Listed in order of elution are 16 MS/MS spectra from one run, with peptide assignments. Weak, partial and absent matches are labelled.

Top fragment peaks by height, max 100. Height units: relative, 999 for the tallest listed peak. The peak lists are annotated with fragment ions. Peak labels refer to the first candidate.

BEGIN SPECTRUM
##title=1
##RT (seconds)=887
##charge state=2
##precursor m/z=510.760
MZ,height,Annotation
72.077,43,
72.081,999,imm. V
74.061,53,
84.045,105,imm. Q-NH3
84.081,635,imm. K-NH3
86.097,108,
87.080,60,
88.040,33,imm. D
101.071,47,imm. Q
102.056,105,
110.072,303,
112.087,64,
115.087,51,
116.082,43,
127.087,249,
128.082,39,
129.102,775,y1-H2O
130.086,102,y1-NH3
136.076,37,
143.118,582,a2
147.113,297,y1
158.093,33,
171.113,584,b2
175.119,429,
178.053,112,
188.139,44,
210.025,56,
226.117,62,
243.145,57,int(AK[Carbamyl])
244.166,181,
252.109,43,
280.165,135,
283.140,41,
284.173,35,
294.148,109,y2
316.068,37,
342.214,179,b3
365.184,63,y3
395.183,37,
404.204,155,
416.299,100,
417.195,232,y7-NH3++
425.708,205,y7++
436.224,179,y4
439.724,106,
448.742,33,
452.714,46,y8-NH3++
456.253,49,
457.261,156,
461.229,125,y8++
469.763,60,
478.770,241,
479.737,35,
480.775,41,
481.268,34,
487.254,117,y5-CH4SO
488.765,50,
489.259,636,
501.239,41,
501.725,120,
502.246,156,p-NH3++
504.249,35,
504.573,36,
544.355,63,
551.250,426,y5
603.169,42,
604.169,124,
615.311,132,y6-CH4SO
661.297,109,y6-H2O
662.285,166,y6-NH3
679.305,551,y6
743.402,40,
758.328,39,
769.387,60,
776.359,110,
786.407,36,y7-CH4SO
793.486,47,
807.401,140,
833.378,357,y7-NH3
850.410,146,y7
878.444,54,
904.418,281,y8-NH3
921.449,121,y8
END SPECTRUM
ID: VAK[Carbamyl]QDAAM[Oxidation]K
Confidence: 0.90
Mods: carbamylation on K3 and oxidation on M8
Intensity explained: 61%
Species: Homo sapiens
Order not shown by the fragments: none

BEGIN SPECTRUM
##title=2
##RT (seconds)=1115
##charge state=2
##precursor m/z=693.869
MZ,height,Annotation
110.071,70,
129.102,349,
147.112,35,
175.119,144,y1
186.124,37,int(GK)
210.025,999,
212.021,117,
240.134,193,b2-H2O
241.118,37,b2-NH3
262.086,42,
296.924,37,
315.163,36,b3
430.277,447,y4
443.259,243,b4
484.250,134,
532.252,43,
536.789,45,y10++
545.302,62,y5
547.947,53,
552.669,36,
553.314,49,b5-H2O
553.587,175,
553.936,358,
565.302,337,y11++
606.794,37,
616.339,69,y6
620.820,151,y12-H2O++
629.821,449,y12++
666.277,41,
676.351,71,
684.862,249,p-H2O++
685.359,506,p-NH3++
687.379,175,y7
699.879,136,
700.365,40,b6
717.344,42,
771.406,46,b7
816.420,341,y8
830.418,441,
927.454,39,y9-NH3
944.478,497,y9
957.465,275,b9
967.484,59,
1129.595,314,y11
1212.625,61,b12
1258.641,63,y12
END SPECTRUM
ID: KQ[Deamidated]GKQEAADAALR
Confidence: 0.99
Mods: deamidation on Q2
Intensity explained: 60%
Species: Homo sapiens
Order not shown by the fragments: A10-L12

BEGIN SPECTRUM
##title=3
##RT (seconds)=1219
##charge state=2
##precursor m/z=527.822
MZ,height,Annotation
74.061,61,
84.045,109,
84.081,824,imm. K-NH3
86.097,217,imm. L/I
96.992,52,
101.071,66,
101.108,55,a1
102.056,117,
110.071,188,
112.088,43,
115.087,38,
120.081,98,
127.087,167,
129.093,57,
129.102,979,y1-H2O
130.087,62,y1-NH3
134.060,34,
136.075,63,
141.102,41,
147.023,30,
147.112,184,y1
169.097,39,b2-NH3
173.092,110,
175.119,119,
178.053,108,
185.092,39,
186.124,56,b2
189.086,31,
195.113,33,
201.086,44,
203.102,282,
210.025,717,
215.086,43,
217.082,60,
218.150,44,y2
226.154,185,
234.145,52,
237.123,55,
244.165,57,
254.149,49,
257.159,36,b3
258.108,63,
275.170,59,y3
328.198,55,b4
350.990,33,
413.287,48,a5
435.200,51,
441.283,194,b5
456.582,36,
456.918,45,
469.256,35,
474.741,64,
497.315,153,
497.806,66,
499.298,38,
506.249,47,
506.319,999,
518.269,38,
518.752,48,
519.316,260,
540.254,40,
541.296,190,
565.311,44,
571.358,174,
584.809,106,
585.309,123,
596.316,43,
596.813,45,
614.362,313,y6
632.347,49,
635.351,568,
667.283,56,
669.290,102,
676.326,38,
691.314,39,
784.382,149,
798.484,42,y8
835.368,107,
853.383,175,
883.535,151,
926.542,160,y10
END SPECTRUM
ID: KGAAIPAK[Carbamyl]GAK
Confidence: 0.75

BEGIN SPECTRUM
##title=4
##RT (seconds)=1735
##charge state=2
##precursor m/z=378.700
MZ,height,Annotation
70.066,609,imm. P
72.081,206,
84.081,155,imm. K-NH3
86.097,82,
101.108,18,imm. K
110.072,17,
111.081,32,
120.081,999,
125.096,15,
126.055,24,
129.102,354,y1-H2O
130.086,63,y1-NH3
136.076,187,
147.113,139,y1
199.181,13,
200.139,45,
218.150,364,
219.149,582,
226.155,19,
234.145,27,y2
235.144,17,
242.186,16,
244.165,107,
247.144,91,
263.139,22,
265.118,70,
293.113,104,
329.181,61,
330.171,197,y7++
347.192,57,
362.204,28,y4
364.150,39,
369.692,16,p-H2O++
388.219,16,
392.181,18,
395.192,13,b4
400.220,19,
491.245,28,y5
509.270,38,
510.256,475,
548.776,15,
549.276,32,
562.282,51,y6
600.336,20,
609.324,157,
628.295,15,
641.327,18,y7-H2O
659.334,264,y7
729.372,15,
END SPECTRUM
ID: PPAEAGSK
Confidence: 0.99
Mods: none
Intensity explained: 33%
Species: Homo sapiens
Order not shown by the fragments: A5-G6

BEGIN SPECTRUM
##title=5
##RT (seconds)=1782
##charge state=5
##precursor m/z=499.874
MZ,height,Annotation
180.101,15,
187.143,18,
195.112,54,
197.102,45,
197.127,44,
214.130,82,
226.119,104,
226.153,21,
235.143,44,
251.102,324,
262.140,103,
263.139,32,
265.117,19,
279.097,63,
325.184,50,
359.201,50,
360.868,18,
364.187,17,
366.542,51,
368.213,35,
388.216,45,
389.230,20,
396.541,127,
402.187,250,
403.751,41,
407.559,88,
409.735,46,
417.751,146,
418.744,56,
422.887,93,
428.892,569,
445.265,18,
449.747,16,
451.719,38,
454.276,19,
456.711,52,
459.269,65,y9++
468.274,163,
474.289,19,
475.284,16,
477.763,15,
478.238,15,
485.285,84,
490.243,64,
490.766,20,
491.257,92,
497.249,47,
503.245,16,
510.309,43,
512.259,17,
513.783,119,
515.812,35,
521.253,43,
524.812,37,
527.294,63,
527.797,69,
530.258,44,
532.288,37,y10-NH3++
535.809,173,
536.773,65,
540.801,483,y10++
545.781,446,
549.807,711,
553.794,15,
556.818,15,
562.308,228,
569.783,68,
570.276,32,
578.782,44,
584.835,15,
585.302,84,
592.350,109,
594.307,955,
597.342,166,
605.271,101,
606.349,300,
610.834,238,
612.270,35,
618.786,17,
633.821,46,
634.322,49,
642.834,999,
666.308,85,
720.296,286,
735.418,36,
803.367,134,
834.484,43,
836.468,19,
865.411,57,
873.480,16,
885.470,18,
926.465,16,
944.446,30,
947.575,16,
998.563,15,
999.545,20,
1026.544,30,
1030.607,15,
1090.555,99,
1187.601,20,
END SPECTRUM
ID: ILAMEEALN[Deamidated]WIKYAGDVTILTK picked at isotope +2
Confidence: 0.25
Other possibilities: ILAMEEALNWIKYAGDVTILTK picked at isotope +3 (0.05)
Either deamidation, or the instrument picked a heavier isotope.

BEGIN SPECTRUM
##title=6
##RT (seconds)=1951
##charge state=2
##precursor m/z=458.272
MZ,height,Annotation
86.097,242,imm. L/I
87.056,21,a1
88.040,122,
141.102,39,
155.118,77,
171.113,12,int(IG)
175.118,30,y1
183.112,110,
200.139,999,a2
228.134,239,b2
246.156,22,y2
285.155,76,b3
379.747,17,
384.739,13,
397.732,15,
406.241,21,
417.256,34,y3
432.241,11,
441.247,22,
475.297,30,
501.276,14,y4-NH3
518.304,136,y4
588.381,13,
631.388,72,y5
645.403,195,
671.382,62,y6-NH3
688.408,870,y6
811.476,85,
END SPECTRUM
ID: NIGLTK[Carbamyl]AR
Confidence: 0.90
Mods: carbamylation on K6
Intensity explained: 79%
Species: Homo sapiens
Order not shown by the fragments: N1-I2

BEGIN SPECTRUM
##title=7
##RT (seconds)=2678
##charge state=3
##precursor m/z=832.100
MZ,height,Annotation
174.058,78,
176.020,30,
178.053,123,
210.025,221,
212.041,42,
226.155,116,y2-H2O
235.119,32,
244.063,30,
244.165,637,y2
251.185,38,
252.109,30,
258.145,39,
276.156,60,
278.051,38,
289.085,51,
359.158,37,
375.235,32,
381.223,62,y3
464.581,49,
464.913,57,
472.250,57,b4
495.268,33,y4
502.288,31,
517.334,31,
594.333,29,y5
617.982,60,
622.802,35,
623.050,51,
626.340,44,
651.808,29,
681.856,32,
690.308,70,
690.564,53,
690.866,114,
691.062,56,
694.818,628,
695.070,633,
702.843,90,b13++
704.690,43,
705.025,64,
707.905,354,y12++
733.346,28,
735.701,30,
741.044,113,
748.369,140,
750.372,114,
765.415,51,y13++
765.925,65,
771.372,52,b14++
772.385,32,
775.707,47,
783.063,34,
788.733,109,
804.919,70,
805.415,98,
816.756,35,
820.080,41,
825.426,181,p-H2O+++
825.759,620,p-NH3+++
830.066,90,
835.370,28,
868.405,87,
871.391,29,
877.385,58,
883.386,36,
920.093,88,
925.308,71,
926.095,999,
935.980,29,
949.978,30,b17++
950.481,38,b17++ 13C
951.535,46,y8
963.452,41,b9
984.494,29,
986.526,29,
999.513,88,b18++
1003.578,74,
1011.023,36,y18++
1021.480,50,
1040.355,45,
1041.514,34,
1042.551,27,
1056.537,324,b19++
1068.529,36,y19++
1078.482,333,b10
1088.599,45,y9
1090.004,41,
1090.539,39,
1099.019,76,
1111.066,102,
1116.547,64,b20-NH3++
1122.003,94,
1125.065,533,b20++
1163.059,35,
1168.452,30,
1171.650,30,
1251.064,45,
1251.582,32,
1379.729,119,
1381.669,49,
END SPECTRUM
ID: VTRDGSAFEDGLRHPFIVNHPK picked at isotope +2
Confidence: 0.90
Mods: none
Intensity explained: 38%
Species: Homo sapiens
Order not shown by the fragments: V1-R3, G5-E9, G11-R13, P15-I17, P21-K22

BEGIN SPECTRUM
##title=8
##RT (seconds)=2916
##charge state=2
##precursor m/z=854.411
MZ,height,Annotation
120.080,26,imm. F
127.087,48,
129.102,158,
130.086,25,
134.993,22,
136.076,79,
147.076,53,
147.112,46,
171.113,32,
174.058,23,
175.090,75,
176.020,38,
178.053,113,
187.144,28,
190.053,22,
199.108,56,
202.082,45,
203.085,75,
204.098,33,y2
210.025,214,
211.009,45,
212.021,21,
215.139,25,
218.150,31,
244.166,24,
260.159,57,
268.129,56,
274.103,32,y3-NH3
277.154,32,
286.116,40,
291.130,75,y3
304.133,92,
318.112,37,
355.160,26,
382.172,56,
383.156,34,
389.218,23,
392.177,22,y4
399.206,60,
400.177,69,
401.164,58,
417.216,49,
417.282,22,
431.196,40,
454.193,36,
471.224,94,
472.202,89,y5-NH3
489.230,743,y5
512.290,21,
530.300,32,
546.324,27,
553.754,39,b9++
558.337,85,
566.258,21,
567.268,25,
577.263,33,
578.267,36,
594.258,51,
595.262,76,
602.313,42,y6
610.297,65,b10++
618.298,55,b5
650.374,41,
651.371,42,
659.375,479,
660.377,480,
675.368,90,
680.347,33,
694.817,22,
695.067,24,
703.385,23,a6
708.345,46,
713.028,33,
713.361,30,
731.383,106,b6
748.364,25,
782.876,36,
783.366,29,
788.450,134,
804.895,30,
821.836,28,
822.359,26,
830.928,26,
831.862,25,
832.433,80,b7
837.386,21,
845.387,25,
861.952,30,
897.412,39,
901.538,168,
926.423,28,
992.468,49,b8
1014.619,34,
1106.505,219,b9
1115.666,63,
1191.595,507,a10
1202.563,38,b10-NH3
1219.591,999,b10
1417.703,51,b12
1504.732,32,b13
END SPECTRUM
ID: RNAEFLTC[Carbamidomethyl]NIPTSNA
Confidence: 0.99
Mods: carbamidomethylation on C8
Intensity explained: 42%
Species: Homo sapiens
Order not shown by the fragments: R1-F5, N14-A15

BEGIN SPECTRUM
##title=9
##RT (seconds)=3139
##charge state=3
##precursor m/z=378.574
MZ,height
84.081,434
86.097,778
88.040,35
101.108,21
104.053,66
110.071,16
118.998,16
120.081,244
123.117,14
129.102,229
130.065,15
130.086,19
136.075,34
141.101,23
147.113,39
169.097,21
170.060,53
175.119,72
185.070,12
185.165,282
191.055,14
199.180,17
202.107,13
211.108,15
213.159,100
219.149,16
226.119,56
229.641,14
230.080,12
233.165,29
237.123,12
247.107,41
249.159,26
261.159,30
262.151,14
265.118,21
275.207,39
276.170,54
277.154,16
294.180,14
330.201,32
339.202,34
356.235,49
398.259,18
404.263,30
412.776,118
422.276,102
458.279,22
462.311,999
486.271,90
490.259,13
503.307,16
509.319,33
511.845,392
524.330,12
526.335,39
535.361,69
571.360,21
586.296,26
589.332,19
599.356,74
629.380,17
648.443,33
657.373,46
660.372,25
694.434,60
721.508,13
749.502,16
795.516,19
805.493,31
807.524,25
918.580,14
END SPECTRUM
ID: unknown

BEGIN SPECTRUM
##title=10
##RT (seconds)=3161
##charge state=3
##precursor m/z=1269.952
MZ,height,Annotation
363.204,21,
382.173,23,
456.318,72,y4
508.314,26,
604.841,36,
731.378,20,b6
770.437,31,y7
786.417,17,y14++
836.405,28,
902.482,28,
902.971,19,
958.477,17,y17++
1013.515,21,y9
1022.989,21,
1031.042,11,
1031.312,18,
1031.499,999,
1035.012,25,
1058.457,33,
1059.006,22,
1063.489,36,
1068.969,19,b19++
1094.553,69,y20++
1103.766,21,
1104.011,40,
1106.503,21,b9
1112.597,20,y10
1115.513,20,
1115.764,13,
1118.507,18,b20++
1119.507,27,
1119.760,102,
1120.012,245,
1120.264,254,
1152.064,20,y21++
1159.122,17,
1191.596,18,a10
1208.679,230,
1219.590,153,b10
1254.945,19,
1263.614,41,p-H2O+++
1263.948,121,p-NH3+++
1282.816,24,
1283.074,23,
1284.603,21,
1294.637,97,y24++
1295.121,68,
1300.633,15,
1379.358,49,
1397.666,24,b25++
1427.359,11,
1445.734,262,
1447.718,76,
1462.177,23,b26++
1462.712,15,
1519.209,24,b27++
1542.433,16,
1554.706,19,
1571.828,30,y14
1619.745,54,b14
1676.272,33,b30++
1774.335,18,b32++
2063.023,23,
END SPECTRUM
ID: RNAEFLTC[Carbamidomethyl]NIPTSN[Deamidated]ASNNMVTTEKVENGQEPVIK picked at isotope +1
Confidence: 0.90
Mods: carbamidomethylation on C8 and deamidation on N14
Intensity explained: 25%
Species: Homo sapiens
Order not shown by the fragments: R1-L6, T7-N9, P11-S13, A15-N17, N18-M19, T21-K24, G28-E30, P31-V32, I33-K34

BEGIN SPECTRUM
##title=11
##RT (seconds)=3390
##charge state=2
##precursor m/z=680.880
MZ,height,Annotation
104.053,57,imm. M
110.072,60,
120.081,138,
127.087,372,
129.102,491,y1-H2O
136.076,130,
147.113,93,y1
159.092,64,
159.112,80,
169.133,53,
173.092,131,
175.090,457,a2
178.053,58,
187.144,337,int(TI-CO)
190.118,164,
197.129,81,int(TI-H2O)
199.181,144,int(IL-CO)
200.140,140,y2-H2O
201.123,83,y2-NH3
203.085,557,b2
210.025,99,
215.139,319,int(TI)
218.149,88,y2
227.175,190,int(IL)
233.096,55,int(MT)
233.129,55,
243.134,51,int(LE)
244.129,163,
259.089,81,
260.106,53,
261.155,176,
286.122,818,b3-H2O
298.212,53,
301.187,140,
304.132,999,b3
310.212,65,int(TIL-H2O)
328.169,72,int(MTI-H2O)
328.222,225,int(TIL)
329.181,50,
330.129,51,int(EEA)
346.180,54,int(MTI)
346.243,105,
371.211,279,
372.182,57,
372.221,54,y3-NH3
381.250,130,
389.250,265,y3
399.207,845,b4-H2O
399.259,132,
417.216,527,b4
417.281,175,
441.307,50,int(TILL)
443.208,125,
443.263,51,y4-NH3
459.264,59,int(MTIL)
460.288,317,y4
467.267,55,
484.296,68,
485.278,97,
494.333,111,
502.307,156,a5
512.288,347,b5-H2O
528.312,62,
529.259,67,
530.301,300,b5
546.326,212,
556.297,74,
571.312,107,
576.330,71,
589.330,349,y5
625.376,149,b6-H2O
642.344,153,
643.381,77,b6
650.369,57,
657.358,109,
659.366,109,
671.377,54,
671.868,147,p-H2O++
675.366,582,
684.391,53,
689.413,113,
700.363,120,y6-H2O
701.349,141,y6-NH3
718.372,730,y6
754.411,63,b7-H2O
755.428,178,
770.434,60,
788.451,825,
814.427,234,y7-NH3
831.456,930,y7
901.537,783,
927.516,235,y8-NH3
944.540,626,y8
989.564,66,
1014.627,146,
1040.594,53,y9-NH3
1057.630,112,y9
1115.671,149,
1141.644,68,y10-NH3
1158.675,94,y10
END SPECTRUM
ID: AMTILLEEAK[Carbamyl]AK
Confidence: 0.85
Mods: carbamylation on K10
Intensity explained: 63%
Species: Homo sapiens
Order not shown by the fragments: A1-M2

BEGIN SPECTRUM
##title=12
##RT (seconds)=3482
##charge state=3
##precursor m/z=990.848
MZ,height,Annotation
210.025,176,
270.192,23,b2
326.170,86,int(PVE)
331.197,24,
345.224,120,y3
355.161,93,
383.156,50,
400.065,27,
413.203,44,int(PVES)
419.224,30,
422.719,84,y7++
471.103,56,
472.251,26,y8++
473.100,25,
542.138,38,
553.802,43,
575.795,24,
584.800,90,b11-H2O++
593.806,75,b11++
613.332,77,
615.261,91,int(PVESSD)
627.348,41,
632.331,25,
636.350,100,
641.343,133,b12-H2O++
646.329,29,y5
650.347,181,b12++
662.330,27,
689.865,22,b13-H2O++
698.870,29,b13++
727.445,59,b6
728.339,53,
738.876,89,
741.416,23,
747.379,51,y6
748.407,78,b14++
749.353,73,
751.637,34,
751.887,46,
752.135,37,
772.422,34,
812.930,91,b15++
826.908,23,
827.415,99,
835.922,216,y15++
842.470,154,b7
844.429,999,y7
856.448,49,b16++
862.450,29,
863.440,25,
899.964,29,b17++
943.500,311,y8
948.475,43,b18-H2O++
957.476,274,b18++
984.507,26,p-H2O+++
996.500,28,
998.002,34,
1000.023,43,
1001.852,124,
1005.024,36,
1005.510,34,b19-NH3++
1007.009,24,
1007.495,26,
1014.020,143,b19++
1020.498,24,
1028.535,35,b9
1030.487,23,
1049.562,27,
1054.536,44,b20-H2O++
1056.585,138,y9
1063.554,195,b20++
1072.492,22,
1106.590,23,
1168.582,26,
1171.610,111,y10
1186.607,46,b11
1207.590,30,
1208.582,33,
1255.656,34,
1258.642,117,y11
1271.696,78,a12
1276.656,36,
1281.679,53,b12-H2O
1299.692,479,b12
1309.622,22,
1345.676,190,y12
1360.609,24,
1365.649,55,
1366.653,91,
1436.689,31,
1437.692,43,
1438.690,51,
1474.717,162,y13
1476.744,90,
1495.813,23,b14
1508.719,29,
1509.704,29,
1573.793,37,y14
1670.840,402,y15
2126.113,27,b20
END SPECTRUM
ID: LRTKVEN[Deamidated]GEGTIPVESSDIVPTWDGIR picked at isotope +1
Confidence: 0.90
Mods: deamidation on N7
Intensity explained: 70%
Species: Homo sapiens
Order not shown by the fragments: L1-R2, T3-E6, G8-E9, G10-T11, W23-D24, G25-R27

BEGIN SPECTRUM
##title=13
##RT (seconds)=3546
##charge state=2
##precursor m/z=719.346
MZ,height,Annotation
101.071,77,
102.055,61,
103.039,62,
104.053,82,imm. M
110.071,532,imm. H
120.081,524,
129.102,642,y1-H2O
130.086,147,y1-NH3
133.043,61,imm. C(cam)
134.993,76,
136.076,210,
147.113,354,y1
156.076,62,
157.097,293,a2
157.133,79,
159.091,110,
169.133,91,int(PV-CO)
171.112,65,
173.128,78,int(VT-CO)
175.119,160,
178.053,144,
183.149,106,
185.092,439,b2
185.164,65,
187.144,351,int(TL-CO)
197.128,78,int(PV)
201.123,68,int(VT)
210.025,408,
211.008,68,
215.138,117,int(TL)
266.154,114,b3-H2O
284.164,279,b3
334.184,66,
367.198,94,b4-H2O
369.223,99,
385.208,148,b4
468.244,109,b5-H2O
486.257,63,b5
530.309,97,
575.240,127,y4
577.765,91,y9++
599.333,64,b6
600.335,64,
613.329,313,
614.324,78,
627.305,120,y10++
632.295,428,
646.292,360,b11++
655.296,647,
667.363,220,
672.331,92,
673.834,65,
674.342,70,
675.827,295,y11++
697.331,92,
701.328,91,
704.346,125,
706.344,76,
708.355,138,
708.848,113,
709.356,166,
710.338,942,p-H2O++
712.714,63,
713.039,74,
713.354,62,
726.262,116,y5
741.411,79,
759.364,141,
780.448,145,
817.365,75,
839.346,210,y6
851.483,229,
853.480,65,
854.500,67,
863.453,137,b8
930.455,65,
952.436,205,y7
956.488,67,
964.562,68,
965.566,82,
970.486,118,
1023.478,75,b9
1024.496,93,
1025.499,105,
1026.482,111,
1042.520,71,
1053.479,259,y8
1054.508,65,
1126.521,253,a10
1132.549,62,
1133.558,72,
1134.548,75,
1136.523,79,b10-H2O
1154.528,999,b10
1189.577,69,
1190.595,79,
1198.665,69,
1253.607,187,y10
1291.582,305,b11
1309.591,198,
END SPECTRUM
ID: SPVTTLLEC[Carbamidomethyl]MHK and a sodium ion in place of a proton (+21.982 Da), position not fixed by the fragments
Confidence: 0.90
Species: Homo sapiens

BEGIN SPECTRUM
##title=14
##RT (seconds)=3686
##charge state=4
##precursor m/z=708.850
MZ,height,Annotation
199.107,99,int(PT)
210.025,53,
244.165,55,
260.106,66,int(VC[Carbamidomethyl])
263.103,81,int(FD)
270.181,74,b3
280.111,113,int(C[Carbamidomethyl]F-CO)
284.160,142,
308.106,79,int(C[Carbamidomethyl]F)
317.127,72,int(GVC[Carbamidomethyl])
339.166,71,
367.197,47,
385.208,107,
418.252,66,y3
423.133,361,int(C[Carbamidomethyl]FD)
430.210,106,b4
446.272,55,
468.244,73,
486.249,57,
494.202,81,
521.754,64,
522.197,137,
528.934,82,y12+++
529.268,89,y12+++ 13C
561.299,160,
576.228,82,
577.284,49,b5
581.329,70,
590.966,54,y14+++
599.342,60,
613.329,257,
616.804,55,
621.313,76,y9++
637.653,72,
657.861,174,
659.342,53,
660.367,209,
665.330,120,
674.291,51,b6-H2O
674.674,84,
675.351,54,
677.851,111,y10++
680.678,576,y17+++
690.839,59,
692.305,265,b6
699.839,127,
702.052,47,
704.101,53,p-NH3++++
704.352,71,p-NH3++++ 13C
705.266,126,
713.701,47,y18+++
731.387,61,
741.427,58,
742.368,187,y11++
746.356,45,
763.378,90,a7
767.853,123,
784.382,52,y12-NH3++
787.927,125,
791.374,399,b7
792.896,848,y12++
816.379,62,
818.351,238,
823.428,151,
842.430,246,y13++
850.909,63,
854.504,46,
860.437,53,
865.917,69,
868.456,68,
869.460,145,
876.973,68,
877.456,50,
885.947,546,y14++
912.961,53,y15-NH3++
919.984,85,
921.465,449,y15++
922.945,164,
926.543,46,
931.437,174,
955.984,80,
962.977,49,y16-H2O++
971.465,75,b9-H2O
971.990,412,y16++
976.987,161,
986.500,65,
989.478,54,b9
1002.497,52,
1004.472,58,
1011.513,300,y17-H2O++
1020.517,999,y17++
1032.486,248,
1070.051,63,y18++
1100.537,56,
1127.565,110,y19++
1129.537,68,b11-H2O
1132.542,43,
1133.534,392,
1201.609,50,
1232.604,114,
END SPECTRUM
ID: LGVC[Carbamidomethyl]FDVPTASVTEIQEKWHDSRR picked at isotope +2
Confidence: 0.90
Mods: carbamidomethylation on C4
Intensity explained: 56%
Species: Homo sapiens
Order not shown by the fragments: L1-V3, Q16-D21, S22-R24

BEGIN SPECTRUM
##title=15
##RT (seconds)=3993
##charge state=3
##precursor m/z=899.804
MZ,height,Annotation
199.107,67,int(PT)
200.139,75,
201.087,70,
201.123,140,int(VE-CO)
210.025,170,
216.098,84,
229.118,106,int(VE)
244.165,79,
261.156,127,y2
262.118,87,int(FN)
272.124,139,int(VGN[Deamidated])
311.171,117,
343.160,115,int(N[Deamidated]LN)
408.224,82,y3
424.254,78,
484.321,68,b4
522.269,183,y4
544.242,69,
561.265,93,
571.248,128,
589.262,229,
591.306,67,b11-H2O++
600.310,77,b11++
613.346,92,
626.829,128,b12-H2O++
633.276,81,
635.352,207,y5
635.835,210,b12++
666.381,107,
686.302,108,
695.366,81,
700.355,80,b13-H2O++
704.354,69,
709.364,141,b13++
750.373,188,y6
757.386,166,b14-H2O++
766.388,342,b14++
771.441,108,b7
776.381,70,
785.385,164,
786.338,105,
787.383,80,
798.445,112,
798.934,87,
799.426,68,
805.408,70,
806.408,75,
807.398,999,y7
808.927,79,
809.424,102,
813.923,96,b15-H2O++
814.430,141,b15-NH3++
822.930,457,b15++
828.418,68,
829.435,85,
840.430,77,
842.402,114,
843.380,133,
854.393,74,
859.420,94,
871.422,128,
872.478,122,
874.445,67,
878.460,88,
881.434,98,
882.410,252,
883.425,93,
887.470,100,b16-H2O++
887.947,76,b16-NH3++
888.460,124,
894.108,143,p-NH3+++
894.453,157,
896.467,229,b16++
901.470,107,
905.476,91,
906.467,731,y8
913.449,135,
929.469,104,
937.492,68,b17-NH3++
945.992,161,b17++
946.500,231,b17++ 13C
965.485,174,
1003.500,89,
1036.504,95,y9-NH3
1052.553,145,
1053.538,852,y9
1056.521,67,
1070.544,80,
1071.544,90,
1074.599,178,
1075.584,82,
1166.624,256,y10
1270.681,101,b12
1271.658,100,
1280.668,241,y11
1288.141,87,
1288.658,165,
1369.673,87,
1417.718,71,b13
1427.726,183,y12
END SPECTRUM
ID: KQKVEGTEPTTAFNLFVGN[Deamidated]LNFNK
Confidence: 0.98
Mods: deamidation on N19
Intensity explained: 56%
Species: Homo sapiens
Order not shown by the fragments: K1-V4, E5-T7, E8-T11, N23-K24

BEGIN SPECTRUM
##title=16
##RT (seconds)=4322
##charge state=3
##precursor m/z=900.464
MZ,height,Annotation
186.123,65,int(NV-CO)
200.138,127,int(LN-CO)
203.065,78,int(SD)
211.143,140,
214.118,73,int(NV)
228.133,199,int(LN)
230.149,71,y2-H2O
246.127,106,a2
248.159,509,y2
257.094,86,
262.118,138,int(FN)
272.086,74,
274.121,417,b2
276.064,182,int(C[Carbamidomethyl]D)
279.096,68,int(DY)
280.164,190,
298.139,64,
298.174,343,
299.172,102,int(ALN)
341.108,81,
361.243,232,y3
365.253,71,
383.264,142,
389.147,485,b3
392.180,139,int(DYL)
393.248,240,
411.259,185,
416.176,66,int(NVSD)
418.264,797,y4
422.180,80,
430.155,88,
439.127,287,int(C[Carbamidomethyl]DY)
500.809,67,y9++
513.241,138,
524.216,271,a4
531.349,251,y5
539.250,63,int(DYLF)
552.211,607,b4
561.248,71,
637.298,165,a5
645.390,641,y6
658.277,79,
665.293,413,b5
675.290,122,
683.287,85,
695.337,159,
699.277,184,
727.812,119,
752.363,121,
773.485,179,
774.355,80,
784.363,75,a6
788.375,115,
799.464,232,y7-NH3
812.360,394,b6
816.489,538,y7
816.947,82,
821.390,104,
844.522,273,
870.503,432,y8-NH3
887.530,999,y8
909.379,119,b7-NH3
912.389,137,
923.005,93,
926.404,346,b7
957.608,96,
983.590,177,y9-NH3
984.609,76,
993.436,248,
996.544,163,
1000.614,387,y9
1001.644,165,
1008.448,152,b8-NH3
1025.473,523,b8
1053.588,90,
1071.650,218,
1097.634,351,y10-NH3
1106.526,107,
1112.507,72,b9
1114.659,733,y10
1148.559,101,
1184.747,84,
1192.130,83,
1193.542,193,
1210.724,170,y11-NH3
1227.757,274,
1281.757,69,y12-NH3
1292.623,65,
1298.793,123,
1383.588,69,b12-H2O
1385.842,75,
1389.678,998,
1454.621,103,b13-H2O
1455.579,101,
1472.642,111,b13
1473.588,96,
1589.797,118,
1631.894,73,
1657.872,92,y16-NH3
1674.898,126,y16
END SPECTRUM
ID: IC[Carbamidomethyl]DYLFNVSDSSALNLAK[Carbamyl]NIGLTK
Confidence: 0.90
Mods: carbamidomethylation on C2 and carbamylation on K18
Intensity explained: 63%
Species: Homo sapiens
Order not shown by the fragments: I1-C2, D10-A13, T23-K24

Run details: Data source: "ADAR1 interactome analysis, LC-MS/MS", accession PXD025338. Taxon: Homo sapiens. The study examines how the E3 ubiquitin ligase SMURF2 regulates the RNA editing enzyme ADAR1p110 and its protein-protein interactions. Tagged ADAR1p110 or MYC-tagged proteins were immunoprecipitated from transduced HEK-293T cells and the co-purified proteins were identified by LC-MS/MS. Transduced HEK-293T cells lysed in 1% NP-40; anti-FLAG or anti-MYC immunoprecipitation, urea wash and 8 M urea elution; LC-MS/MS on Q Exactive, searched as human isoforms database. Conditions of this sample: strain: HEK-293T; material: cells. Proteins were cut into peptides with trypsin. Acquired on Q Exactive with HCD.